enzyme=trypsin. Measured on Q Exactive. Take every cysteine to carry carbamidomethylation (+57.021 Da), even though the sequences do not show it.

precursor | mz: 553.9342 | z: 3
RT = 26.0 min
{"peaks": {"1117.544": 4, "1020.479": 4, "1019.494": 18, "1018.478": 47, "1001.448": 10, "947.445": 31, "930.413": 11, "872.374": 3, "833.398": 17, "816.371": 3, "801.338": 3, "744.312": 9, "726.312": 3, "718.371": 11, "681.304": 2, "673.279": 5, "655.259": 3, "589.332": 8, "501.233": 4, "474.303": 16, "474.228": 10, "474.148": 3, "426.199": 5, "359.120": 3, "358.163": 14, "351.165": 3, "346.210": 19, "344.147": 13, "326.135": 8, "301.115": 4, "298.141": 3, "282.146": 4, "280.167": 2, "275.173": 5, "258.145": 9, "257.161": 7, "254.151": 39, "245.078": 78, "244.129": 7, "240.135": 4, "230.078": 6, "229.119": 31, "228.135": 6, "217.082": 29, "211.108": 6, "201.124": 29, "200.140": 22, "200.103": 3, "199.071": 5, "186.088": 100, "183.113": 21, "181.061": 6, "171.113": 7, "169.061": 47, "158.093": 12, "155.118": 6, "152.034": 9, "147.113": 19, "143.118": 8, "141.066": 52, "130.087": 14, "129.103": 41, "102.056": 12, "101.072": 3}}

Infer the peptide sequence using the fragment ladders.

For precursor m/z 553.9342 and charge 3+: neutral mass 1658.781 Da.

y ions in order from the C-terminus, measured from water plus a proton (19.018):
y1 147.113: +128.095 = K
y2 275.173: +128.060 = Q
y3 346.210: +71.037 = A
y4 474.303: +128.093 = K
y5 589.332: +115.029 = D
y6 718.371: +129.039 = E
y7 833.398: +115.027 = D
y8 947.445: +114.047 = N
y9 1018.478: +71.033 = A
y10 1117.544: +99.066 = V
The gap from the last y ion to the whole peptide (MH+) is 542.24, which corresponds to residues not identified by this step

So far the sequence reads <gap 542.24>VANDEDKAQK, with masses in place of the unread parts.

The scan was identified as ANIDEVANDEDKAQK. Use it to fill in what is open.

542.24 Da is ANIDE, whose residues add up to 542.234.
Its calculated mass is 1658.775 Da, and the precursor gives 1658.781.

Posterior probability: 0.99
Fragment annotation: y(1) = 147.11 | y(2) = 275.17 | y(3) = 346.21 | y(4) = 474.30 | y(5) = 589.33 | y(6) = 718.37 | y(7) = 833.40 | y(8) = 947.45 | y(8)²⁺ = 474.23 | y(9) = 1018.48 | y(10) = 1117.54 | y(12)²⁺ = 681.30 | b(2) = 186.09 | y(1)-H2O = 129.10 | y(1)-NH3 = 130.09 | y(2)-H2O = 257.16 | y(2)-NH3 = 258.15 | y(7)-NH3 = 816.37 | y(8)-NH3 = 930.41 | y(9)-NH3 = 1001.45 | y(9)-NH3²⁺ = 501.23 | b(2)-NH3 = 169.06 | b(3)-NH3 = 282.15 | a(2) = 158.09 | int. VA-CO = 143.12 | int. VA = 171.11 | int. AQ = 200.10 | int. KA = 200.14 | int. ID-CO = 201.12 | int. DE-CO = 217.08 | int. NI = 228.14 | int. ID = 229.12 | int. ND = 230.08 | int. DK = 244.13 | int. DE = 245.08 | int. AND = 301.12 | int. DEV-H2O = 326.14 | int. DEV = 344.15 | int. IDE = 358.16 | int. NDE = 359.12 | int. NDED = 474.15 | immonium Q = 101.07 | immonium E = 102.06